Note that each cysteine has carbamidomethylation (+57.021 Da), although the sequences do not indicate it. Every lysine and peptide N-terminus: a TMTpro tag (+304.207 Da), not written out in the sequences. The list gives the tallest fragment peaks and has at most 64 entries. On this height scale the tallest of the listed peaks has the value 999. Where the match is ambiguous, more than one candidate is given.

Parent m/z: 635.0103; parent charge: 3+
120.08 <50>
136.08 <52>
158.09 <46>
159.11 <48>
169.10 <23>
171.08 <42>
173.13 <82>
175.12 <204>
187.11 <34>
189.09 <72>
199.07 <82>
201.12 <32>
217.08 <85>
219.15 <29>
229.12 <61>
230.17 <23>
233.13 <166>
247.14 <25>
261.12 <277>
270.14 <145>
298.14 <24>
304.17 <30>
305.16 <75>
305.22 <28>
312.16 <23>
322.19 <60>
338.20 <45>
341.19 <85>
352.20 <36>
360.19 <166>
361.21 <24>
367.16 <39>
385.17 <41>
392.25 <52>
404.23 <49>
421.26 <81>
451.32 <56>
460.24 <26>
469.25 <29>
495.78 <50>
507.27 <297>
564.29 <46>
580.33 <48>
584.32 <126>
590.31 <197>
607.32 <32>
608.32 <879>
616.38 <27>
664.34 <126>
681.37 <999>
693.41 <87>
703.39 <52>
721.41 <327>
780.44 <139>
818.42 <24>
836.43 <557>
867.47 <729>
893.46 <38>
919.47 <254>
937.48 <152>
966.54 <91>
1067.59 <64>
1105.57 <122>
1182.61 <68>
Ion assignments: 681.37 = y_5; 608.32 = b_3; 867.47 = y_7; 836.43 = b_5; 721.41 = b_4; 507.27 = b_2; 261.12 = int(PY); 919.47 = b_6-H2O; 175.12 = y_1; 590.31 = b_3-H2O; 360.19 = int(VPY); 233.13 = int(PY-CO); 937.48 = b_6; 780.44 = y_6; 584.32 = y_4; 664.34 = y_5-NH3; 1105.57 = b_8-H2O; 966.54 = y_8; 693.41 = a_4; 341.19 = y_5++; 217.08 = int(DT); 173.13 = int(TV-CO); 199.07 = int(DT-H2O); 421.26 = y_3; 305.16 = y_2-NH3; 189.09 = int(DT-CO); 1182.61 = y_10; 1067.59 = y_9; 229.12 = int(ID); 322.19 = y_2; 392.25 = b_1; 136.08 = imm. Y; 703.39 = b_4-H2O; 120.08 = imm. F; 404.23 = y_3-NH3; 580.33 = a_3; 159.11 = int(VS-CO); 158.09 = y_1-NH3; 187.11 = int(VS); 201.12 = int(TV); 219.15 = int(VF-CO); 305.22 = cleaved tag; 247.14 = int(VF); 818.42 = b_5-H2O; 169.10 = int(VS-H2O)
Match: SDTIDTVSVPYVFR
Conf.: very high
Precursor error: +1.6 ppm
Backbone bonds with an ion: 13 of 13
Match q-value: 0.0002
From protein: DNA-directed RNA polymerase I subunit RPA2 (POLR1B, Q9H9Y6)
Species: Homo sapiens
Neutral mass: 1902.009 Da

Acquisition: Organism(s): Homo sapiens. Sample details: material: cells. The protease used was trypsin. Precursor fragmentation: HCD.